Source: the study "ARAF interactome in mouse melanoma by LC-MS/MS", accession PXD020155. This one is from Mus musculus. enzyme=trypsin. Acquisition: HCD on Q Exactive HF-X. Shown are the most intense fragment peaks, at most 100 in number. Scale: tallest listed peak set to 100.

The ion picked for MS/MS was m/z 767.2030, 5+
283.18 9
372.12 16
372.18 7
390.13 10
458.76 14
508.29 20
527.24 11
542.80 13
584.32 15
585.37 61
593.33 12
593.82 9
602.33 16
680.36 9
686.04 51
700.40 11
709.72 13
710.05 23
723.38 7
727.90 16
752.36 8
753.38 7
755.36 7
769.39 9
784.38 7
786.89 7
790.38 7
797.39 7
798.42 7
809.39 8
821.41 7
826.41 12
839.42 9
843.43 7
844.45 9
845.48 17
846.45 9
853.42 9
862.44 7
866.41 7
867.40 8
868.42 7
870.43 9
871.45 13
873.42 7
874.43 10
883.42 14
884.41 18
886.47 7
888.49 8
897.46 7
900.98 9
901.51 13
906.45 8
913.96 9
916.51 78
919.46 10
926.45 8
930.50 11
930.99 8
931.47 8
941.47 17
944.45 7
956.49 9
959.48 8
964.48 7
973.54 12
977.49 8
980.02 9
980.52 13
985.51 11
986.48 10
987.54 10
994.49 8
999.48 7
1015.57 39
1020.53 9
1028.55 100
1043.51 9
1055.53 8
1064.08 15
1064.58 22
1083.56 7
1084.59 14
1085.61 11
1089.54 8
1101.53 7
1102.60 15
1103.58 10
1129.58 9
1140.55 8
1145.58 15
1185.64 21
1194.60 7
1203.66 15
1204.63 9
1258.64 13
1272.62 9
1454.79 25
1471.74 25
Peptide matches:
1. MLLRYPAAVSTLEEMAPGTAFKPVIGDSSVDPKNVK, probability 90%
Modified residues: none
Formula: C171H279N43O52S2
Monoisotopic mass: 3830.9951 Da
Precursor error: -4.3 ppm
Explained intensity: 57%
Bond coverage: 17 of 35
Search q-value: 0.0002
Neutral mass: 3830.979 Da
Order not shown by the fragments: M1-A7, G18-T19, A20-K22, P23-V24, G26-D27, S28-V30, P32-K36
Peak assignments: 372.12 internal-EEM-18 | 372.18 internal-LEE | 390.13 internal-EEM | 458.76 b8(2+) | 508.29 b9(2+) | 542.80 b10-18(2+) | 585.37 y5 | 593.33 b11-18(2+) | 593.82 b11-17(2+) | 602.33 b11(2+) | 686.04 y20(3+) | 700.40 y6 | 709.72 y21(3+) | 710.05 y21(3+) 13C | 727.90 y14(2+) | 839.42 y24(3+) | 845.48 b7 | 853.42 b15(2+) | 900.98 y17(2+) | 916.51 b8 | 956.49 y9-17 | 973.54 y9 | 980.02 y19(2+) | 980.52 y19(2+) 13C | 1015.57 b9 | 1028.55 y20(2+) | 1043.51 b20-17(2+) | 1064.08 y21(2+) | 1064.58 y21(2+) 13C | 1084.59 b10-18 | 1102.60 b10 | 1129.58 y22(2+) | 1145.58 y11 | 1185.64 b11-18 | 1203.66 b11 | 1258.64 y12 | 1454.79 y14